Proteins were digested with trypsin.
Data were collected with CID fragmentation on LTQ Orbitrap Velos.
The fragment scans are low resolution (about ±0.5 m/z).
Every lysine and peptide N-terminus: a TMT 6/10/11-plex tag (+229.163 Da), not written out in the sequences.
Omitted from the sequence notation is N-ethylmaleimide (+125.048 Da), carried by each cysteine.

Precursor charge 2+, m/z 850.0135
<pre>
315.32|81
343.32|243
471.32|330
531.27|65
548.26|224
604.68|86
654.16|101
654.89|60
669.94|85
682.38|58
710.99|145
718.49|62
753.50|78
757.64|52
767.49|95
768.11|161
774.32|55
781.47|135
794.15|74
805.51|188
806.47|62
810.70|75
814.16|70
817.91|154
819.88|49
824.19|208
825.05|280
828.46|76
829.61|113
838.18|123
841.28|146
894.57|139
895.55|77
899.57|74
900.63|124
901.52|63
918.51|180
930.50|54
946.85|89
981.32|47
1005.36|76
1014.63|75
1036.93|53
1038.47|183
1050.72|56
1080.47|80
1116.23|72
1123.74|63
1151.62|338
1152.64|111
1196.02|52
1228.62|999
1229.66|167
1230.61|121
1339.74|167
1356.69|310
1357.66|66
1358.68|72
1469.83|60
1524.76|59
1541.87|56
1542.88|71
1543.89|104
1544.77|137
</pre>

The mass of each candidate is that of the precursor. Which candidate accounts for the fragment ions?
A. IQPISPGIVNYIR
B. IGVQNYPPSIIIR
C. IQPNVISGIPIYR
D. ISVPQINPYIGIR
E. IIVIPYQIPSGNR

C, i.e. IQPNVISGIPIYR.

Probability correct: 99%
What each peak is: y4 at 548.26, y6 at 718.49, y7 at 805.51, y8 at 918.51, y11 at 1228.62, y12 at 1356.69, b1 at 343.32, b2 at 471.32, b4 at 682.38, b5 at 781.47, b6 at 894.57, b8 at 1038.47, b9 at 1151.62, b12 at 1524.76, y4-NH3 at 531.27, y12-NH3 at 1339.74, y12-H2O^2 at 669.94, a1 at 315.32, a5 at 753.50, a9 at 1123.74, parent-H2O^2 at 841.28, y7 13C at 806.47, b6 13C at 895.55, b9 13C at 1152.64, y11 13C at 1229.66, y12 13C at 1357.66